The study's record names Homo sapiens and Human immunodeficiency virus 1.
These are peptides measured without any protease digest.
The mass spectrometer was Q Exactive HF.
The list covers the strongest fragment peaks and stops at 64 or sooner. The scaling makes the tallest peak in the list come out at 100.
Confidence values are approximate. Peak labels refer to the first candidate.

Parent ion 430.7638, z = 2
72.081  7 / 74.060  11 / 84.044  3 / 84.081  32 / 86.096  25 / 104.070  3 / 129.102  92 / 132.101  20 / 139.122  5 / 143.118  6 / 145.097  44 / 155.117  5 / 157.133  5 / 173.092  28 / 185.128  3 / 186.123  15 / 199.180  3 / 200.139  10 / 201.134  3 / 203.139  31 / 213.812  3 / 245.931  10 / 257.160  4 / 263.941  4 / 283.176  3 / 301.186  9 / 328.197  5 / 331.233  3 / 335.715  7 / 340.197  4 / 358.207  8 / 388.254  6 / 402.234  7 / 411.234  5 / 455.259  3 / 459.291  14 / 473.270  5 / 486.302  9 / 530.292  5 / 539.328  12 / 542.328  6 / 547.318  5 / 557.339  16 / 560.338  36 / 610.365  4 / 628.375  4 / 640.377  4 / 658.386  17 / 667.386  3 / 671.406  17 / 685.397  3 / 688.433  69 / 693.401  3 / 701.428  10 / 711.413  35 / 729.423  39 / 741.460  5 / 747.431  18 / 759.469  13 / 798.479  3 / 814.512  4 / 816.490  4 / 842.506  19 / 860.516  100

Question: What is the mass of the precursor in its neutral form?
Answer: Evaluating 2 × (m/z − 1.00728) gives 859.513 Da.

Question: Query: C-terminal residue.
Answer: Leucine or isoleucine, symbol L/I.

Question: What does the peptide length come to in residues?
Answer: 9 residues long.

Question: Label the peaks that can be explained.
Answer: 132.101 = y1, 203.139 = y2, 331.233 = y3, 388.254 = y4, 459.291 = y5, 560.338 = y6, 688.433 = y7, 759.469 = y8, 173.092 = b2, 301.186 = b3, 402.234 = b4, 473.270 = b5, 530.292 = b6, 658.386 = b7, 729.423 = b8, 185.128 = y2-H2O, 542.328 = y6-H2O, 671.406 = y7-NH3, 335.715 = y7-H2O^2+, 741.460 = y8-H2O, 283.176 = b3-H2O, 455.259 = b5-H2O, 640.377 = b7-H2O, 711.413 = b8-H2O, 74.060 = a1, 145.097 = a2, 701.428 = a8, 860.516 = p, 186.123 = int. GK, 200.139 = int. AK, 257.160 = int. AGK, 328.197 = int. AGKA, 358.207 = int. KTAG, 84.081 = immonium K-NH3, 86.096 = immonium L/I

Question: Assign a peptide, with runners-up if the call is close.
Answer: TAKTAGKAL
Match probability: 99%

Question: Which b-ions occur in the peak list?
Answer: b2, b3, b4, b5, b6, b7 and b8.

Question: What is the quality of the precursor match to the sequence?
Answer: The computed m/z is 430.7636; the error is therefore +0.4 ppm.

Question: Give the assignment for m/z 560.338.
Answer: You are looking at y6 at m/z 560.338, which corresponds to the last 6 residues (TAGKAL), charge 1+.